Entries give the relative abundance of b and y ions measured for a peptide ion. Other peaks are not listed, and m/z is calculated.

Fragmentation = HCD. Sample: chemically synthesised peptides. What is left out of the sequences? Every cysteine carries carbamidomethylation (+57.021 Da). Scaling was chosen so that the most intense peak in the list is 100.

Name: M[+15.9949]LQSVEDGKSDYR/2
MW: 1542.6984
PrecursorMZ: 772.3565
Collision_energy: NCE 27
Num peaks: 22
175.119 5 y1
261.127 23 b2
338.182 100 y2
389.185 31 b3
453.209 2 y3
476.217 8 b4
540.241 15 y4
575.286 6 b5
642.297 24 y11^2
668.336 2 y5
698.839 2 y12^2
704.328 4 b6
725.358 27 y6
819.355 7 b7
840.385 17 y7
969.427 44 y8
1004.472 1 b9
1068.496 14 y9
1155.528 49 y10
1206.531 51 b11
1283.586 18 y11
1369.594 2 b12

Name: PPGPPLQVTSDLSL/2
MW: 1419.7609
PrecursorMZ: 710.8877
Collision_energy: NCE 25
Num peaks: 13
132.102 8 y1
219.134 79 y2
332.218 6 y3
534.277 2 y5
559.324 15 b6
635.325 6 y6
687.382 25 b7
786.451 55 b8
887.499 22 b9
974.531 12 b10
975.536 5 y9
1089.557 100 b11
1202.642 50 b12

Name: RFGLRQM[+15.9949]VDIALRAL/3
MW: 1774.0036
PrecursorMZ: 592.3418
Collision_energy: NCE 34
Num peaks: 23
132.102 31 y1
203.139 15 y2
304.177 4 b2
315.695 35 b5^2
359.240 7 y3
361.198 5 b3
379.725 10 b6^2
453.242 4 b7^2
472.324 15 y4
474.282 15 b4
543.361 52 y5
560.290 57 b9^2
573.321 6 y10^2
616.832 13 b10^2
630.383 7 b5
652.351 30 b11^2
656.445 100 y6
708.893 14 b12^2
736.424 11 y13^2
758.442 5 b6
771.472 56 y7
809.958 17 y14^2
870.541 20 y8

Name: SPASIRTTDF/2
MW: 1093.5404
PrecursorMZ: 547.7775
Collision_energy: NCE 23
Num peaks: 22
166.086 23 y1
185.092 44 b2
256.129 37 b3
281.113 22 y2
343.161 20 b4
382.161 3 y3
407.725 8 b8^2
420.217 1 y7^2
455.735 16 y8^2
456.245 15 b5
465.238 61 b9^2
483.209 6 y4
504.261 100 y9^2
612.346 12 b6
639.310 29 y5
713.394 6 b7
752.394 29 y6
814.442 20 b8
839.426 63 y7
910.463 66 y8
929.469 22 b9
1007.516 3 y9

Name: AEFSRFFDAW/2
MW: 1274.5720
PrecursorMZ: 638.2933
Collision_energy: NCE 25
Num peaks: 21
201.087 26 b2
205.097 69 y1
276.134 24 y2
348.155 3 b3
369.682 1 b6^2
391.161 5 y3
435.187 1 b4
500.730 7 b8^2
536.248 7 b9^2
538.253 8 y8^2
591.289 7 b5
602.775 1 y9^2
685.298 2 y5
738.357 7 b6
841.399 4 y6
885.425 21 b7
928.431 14 y7
1000.452 44 b8
1071.489 100 b9
1075.500 39 y8
1204.542 1 y9

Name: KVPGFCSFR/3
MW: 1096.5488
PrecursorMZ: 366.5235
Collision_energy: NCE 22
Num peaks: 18
161.597 1 y2^2
175.119 12 y1
205.113 3 y3^2
228.171 8 b2
265.160 3 b5^2
285.129 21 y4^2
322.187 17 y2
325.223 1 b3
345.176 1 b6^2
358.663 4 y5^2
382.245 59 b4
409.219 100 y3
435.700 30 y7^2
529.313 21 b5
569.250 65 y4
689.344 1 b6
716.318 3 y5
773.340 6 y6

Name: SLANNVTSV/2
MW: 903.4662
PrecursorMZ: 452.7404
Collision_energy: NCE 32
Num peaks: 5
118.086 100 y1
201.123 37 b2
205.118 14 y2
704.357 16 y7
787.394 71 b8

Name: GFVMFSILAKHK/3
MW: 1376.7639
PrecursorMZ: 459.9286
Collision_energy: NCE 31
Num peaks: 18
147.113 30 y1
205.097 100 b2
284.172 46 y2
298.698 2 y5^2
304.166 25 b3
355.240 4 y6^2
398.756 22 y7^2
412.267 17 y3
472.290 84 y8^2
483.304 40 y4
537.810 87 y9^2
587.344 54 y10^2
596.388 67 y5
660.878 3 y11^2
709.472 30 y6
796.504 88 y7
943.572 70 y8
1074.613 8 y9

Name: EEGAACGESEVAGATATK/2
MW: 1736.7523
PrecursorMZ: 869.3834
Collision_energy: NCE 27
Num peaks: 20
248.160 19 y2
259.092 11 b2
316.114 19 b3
387.151 21 b4
420.245 24 y4
458.188 19 b5
491.282 11 y5
548.304 49 y6
619.341 61 y7
640.793 14 y13^2
718.409 30 y8
740.341 15 y16^2
847.452 21 y9
934.484 79 y10
1063.527 19 y11
1119.426 11 b11
1120.548 100 y12
1280.579 98 y13
1351.616 74 y14
1422.653 17 y15

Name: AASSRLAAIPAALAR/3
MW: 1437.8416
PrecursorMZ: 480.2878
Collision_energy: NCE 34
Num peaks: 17
143.081 5 b2
175.119 19 y1
246.156 5 y2
299.687 44 y6^2
329.188 4 b7^2
359.240 5 y3
430.277 28 y4
473.247 4 b5
501.314 36 y5
586.331 9 b6
598.367 100 y6
605.375 1 y12^2
648.891 17 y13^2
657.368 14 b7
684.410 4 y14^2
728.405 82 b8
841.489 29 b9

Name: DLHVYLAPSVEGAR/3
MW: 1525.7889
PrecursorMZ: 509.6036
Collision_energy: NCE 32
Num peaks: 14
175.119 23 y1
229.118 5 b2
266.148 10 y5^2
303.178 35 y3
358.190 65 y7^2
366.177 49 b3
432.220 77 y4
465.246 47 b4
531.289 46 y5
618.321 78 y6
628.309 100 b5
715.373 64 y7
741.393 51 b6
812.430 50 b7